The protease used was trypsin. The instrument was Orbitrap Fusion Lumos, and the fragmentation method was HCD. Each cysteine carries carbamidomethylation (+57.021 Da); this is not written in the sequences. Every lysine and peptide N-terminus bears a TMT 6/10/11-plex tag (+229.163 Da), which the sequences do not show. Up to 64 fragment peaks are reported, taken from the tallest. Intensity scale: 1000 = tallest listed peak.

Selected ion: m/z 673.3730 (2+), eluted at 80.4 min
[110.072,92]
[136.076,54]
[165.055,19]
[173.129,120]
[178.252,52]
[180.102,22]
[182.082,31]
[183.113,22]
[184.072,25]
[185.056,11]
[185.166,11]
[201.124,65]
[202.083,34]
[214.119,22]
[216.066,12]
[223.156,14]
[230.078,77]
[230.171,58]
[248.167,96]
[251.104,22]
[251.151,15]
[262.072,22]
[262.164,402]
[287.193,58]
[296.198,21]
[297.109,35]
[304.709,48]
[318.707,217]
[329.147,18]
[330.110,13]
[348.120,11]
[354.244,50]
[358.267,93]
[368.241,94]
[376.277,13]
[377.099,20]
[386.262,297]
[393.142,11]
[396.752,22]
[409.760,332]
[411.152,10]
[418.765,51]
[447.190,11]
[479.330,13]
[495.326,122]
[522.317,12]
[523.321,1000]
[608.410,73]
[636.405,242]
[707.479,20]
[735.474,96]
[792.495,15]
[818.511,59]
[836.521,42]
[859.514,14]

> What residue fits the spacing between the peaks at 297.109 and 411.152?
A residue mass of 114.043, that of asparagine (N), matches the observed gap of 114.043.

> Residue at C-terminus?
The residue is tyrosine (Y).

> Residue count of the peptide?
10 amino acid residues.

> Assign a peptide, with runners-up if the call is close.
{"GVHIVTVNDY": "99%"}

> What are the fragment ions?
523.321 -> b3; 409.760 -> b6-H2O²⁺; 386.262 -> b2; 636.405 -> b4; 495.326 -> a3; 173.129 -> internal VT-CO; 735.474 -> b5; 368.241 -> b5²⁺; 358.267 -> a2; 110.072 -> imm H; 230.078 -> internal ND; 608.410 -> a4; 201.124 -> internal VT; 818.511 -> b6-H2O; 287.193 -> b1; 230.171 -> whole tag; 136.076 -> imm Y; 418.765 -> b6²⁺; 836.521 -> b6; 297.109 -> y2; 202.083 -> internal ND-CO; 182.082 -> y1; 183.113 -> internal VT-H2O; 214.119 -> internal VN; 707.479 -> a5; 329.147 -> internal VND; 251.151 -> internal HI; 223.156 -> internal HI-CO; 393.142 -> y3-H2O; 411.152 -> y3

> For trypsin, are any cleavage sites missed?
No, none.

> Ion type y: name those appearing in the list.
y1, y2 and y3.

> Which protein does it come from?
Protein translocase subunit SecA (secA, Q24MT3), residues 122 to 131.